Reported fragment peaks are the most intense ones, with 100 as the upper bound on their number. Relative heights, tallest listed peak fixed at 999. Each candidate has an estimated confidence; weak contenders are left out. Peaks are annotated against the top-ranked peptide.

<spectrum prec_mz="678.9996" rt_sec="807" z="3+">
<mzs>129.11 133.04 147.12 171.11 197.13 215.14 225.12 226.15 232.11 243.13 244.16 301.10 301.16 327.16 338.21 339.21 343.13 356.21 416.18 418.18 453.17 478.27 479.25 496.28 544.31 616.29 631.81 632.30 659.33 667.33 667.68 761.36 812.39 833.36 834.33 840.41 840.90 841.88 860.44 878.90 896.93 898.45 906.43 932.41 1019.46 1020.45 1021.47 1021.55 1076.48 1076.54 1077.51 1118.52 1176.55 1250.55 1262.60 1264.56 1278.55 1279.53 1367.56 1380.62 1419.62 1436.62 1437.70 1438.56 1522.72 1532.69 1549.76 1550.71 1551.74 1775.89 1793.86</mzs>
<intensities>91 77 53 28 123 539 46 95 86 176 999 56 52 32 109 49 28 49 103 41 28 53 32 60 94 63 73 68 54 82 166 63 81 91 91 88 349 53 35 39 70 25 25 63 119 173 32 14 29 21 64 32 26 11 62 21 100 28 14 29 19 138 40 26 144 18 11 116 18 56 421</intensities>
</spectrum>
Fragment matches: {"244.16": "y_2", "215.14": "a_2", "243.13": "b_2", "338.21": "b_3-H2O", "416.18": "internal-DGKD", "226.15": "y_2-H2O", "544.31": "y_5", "840.41": "y_16^2", "631.81": "y_12^2", "896.93": "y_17^2", "761.36": "y_14^2", "1262.60": "y_12", "496.28": "b_5-H2O", "659.33": "y_6", "356.21": "b_3", "225.12": "b_2-H2O", "418.18": "internal-GTC[+57.0215]V", "1176.55": "b_11"}
Call: EILGTC[+57.0215]VSVGC[+57.0215]TVDGKDPK, 0.90
Modified residues: carbamidomethylation on C6 and carbamidomethylation on C11 | Calculated monoisotopic mass: 2033.9762 Da | Share of listed intensity explained: 43%

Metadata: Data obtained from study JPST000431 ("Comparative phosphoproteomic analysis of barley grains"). Conditions of this sample: organism: Hordeum vulgare; material: seed embryo; extract: phosphopeptide enrichment (HAMMOC). Protease: trypsin. Instrument: TripleTOF 5600.